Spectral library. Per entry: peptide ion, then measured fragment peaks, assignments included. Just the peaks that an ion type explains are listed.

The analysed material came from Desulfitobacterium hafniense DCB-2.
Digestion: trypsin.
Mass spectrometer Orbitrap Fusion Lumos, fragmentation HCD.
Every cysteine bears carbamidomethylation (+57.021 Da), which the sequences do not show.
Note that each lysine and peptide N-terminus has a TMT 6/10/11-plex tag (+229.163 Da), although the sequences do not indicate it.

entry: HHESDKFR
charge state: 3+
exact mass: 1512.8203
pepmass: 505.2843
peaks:
1. 110.072/53% Imm-H
2. 112.088/5% Imm-R-17
3. 120.082/6% Imm-F
4. 158.093/9% y1-17
5. 175.120/43% y1
6. 184.120/5% b1^2
7. 230.172/100% intact tag
8. 252.649/12% b2^2
9. 267.110/12% int HE
10. 317.171/9% b3^2
11. 322.189/6% y2
12. 339.236/20% a1
13. 340.228/39% y3^2
14. 367.231/59% b1
15. 441.258/15% y5^2
16. 469.170/7% int HESD
17. 476.296/7% a2
18. 499.612/8% p-17^3
19. 499.946/8% p-17^3 M+1
20. 574.309/31% y7^2
21. 574.811/37% y7^2 M+1
22. 633.334/10% b3
23. 662.421/7% y3-17
24. 679.449/10% y3
25. 835.392/20% b5
26. 864.481/8% y5-17
27. 881.507/10% y5
28. 1010.548/11% y6
29. 1011.553/13% y6 M+1
30. 1147.608/15% y7
31. 1148.610/19% y7 M+1
$$$$
Match confidence: very strong, 98%

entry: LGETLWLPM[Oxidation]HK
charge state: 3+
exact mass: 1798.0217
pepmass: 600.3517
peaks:
1. 110.072/14% Imm-H
2. 159.093/96% Imm-W
3. 211.145/2% int LP
4. 230.172/27% intact tag
5. 245.097/9% int PM[Oxidation]
6. 257.173/24% y2^2
7. 298.692/13% y3-64^2
8. 315.262/4% a1
9. 330.691/6% y3^2
10. 343.257/7% b1
11. 347.218/14% y4-64^2
12. 376.278/45% y1
13. 379.217/18% y4^2
14. 400.279/5% b2
15. 501.327/5% a3
16. 513.338/52% y2
17. 529.322/26% b3
18. 579.017/3% p-64^3
19. 596.375/17% y3-64
20. 602.375/9% a4
21. 612.359/14% b4-18
22. 630.370/64% b4
23. 660.374/3% y3
24. 693.428/69% y4-64
25. 715.459/31% a5
26. 725.443/12% b5-18
27. 743.454/100% b5
28. 757.426/18% y4
29. 806.513/5% y5-64
30. 901.539/19% a6
31. 929.533/38% b6
32. 1014.627/2% a7
33. 1042.619/8% b7
$$$$
Match confidence: very strong, 99%

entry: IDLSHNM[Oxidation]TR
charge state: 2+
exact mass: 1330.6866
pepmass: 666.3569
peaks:
1. 110.072/21% Imm-H
2. 157.110/2% y1-18
3. 158.093/3% y1-17
4. 175.120/19% y1
5. 230.171/31% intact tag
6. 259.141/7% y2-17
7. 276.168/6% y2
8. 315.261/11% a1
9. 339.143/2% int SHN
10. 343.257/8% b1
11. 359.206/2% y3-64
12. 389.229/6% b5-18^2
13. 398.234/7% b5^2
14. 455.256/17% b6^2
15. 458.284/38% b2
16. 473.249/3% y4-64
17. 571.369/10% b3
18. 630.406/4% a4
19. 634.355/100% p-64^2
20. 640.391/7% b4-18
21. 658.401/26% b4
22. 697.342/6% y6-64
23. 767.466/8% a5
24. 777.450/3% b5-18
25. 795.461/9% b5
26. 810.426/24% y7-64
27. 881.508/11% a6
28. 909.505/4% b6
29. 925.453/24% y8-64
30. 992.544/3% b7-64
31. 1038.536/5% b7-18
$$$$
Match confidence: very strong, 99%

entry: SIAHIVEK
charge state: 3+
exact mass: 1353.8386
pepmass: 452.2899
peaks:
1. 110.072/45% Imm-H
2. 230.172/14% intact tag
3. 289.210/2% a1
4. 317.205/9% b1
5. 319.698/20% b4^2
6. 376.241/1% b5^2
7. 376.280/19% y1
8. 402.296/7% a2
9. 412.280/2% b2-18
10. 430.291/28% b2
11. 473.334/9% a3
12. 487.313/4% y2-18
13. 501.329/100% b3
14. 505.324/31% y2
15. 604.393/38% y3
16. 610.394/10% a4
17. 638.389/19% b4
18. 717.479/8% y4
$$$$
Match confidence: very strong, 99%

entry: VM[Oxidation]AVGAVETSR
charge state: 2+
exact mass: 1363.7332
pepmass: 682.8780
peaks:
1. 158.093/8% y1-17
2. 175.120/18% y1
3. 228.136/4% int AVG
4. 230.171/52% intact tag
5. 245.126/9% y2-17
6. 262.152/7% y2
7. 301.246/68% a1
8. 329.241/18% b1
9. 346.174/9% y3-17
10. 363.201/16% y3
11. 412.278/9% b2-64
12. 475.217/2% y4-17
13. 476.277/3% b2
14. 483.316/12% b3-64
15. 492.244/3% y4
16. 547.315/4% b3
17. 582.385/8% b4-64
18. 591.313/2% y5
19. 639.407/15% b5-64
20. 646.383/2% b4
21. 650.879/100% p-64^2
22. 662.350/3% y6
23. 703.405/6% b5
24. 710.444/23% b6-64
25. 719.372/12% y7
26. 774.442/10% b6
27. 809.513/10% b7-64
28. 818.441/9% y8
29. 871.467/2% y9-18
30. 873.512/3% b7
31. 889.478/17% y9
32. 938.556/10% b8-64
33. 972.515/44% y10-64
$$$$
Match confidence: very strong, 99%